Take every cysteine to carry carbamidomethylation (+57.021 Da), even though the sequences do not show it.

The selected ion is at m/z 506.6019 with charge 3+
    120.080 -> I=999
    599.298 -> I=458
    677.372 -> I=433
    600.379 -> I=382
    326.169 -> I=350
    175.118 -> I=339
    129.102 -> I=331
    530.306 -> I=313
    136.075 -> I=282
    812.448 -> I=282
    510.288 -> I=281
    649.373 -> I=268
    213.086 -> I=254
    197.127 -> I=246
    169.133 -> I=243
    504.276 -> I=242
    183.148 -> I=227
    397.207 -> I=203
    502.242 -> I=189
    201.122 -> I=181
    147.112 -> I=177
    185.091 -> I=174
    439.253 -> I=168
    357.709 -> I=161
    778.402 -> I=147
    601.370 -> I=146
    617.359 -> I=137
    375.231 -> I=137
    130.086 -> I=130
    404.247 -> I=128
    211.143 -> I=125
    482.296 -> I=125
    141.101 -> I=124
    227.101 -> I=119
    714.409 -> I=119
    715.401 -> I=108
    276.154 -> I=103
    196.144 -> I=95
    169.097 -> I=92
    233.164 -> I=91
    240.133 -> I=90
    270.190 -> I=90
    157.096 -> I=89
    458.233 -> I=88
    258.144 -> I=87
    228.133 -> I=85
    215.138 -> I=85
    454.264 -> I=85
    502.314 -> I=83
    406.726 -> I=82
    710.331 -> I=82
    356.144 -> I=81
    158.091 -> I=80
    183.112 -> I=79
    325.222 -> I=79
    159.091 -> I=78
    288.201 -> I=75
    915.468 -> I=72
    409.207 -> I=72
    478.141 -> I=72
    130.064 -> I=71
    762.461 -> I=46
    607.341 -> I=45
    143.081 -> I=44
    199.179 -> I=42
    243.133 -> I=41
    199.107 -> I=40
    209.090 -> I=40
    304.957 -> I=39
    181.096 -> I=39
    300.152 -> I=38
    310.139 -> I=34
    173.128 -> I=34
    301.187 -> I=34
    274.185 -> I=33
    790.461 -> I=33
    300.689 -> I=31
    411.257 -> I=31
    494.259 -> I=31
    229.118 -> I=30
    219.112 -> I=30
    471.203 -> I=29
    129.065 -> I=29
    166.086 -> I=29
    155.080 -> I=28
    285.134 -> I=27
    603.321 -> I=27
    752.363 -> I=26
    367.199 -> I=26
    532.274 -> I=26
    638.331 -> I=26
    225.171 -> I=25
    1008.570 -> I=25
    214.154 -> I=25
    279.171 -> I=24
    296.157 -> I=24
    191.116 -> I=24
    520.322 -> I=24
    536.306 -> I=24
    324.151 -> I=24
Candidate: RLPYFIEPPEEK, probability 0.99
Modifications: none; Chemical formula: C72H108N16O20; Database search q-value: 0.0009; Protein match: DNA-directed RNA polymerase III subunit RPC7 (Polr3g, Q6NXY9); Location: 70-81; Measured neutral mass: 1516.784 Da
Labelled peaks:
- 120.080: Imm-F
- 129.102: y1-18
- 130.086: y1-17
- 136.075: Imm-Y
- 147.112: y1
- 175.118: b3-18^2
- 258.144: y2-18
- 270.190: b2
- 276.154: y2
- 300.152: y5^2
- 324.151: int(EPP)
- 356.144: int(PEE)
- 502.242: y4
- 502.314: a4
- 530.306: b4
- 599.298: y5
- 649.373: a5
- 677.372: b5
- 710.331: y6-18
- 762.461: a6
- 790.461: b6
Probably mixed in: APLDIPVPDPVKEK, charge 3, m/z 506.62; its peaks: b2 169.097, b4 397.207, y3 404.247, b5 510.288, b6 607.341, y7 812.448, y9 1008.570

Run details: The sample material stems from Mus musculus. The sample: material: male germ cells; fraction: fraction 2. Protease for the digest: trypsin. MS/MS on Q Exactive HF, fragmentation by HCD.